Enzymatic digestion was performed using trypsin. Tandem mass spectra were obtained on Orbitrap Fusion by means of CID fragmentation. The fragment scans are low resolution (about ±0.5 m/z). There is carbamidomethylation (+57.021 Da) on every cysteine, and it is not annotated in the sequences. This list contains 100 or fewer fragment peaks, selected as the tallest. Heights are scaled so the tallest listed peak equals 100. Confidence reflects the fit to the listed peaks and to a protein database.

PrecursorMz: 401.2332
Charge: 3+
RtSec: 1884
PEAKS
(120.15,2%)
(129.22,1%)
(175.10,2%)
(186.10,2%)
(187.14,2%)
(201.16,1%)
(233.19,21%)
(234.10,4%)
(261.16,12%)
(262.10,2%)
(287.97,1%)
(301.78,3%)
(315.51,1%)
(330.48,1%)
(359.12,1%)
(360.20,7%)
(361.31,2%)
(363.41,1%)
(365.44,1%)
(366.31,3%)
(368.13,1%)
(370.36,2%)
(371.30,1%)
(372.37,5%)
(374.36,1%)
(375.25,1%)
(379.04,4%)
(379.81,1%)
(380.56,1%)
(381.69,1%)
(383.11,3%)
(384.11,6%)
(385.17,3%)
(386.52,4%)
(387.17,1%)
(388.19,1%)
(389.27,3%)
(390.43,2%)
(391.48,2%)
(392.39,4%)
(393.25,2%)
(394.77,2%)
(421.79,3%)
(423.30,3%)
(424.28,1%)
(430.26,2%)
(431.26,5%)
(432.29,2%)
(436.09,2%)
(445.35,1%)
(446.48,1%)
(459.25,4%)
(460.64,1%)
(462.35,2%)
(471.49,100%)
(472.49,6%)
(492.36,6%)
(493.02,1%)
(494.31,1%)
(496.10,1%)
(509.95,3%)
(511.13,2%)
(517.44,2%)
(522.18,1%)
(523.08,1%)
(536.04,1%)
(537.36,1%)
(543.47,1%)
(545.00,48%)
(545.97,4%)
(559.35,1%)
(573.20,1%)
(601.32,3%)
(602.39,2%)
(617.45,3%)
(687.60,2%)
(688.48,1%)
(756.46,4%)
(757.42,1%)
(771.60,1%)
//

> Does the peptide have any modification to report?
No modifications to list.

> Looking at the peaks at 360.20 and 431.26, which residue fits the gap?
The step is 71.06; alanine (A) has residue mass 71.04 and matches it.

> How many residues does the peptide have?
Residue count: 11.

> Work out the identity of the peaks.
y3 360.20
y4 431.26
y7 756.46
y9++ 471.49
y10++ 545.00
b2 261.16
b8++ 421.79
a2 233.19
y3 M+1 361.31
y7 M+1 757.42

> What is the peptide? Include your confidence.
{"LFGKPEVAGQR": "very high"}

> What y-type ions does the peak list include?
y3, y4, y7, y9 and y10.

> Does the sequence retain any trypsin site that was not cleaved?
It has none.

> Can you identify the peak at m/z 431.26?
Assignment for m/z 431.26: y4, i.e. the last 4 residues (AGQR), charge 1+.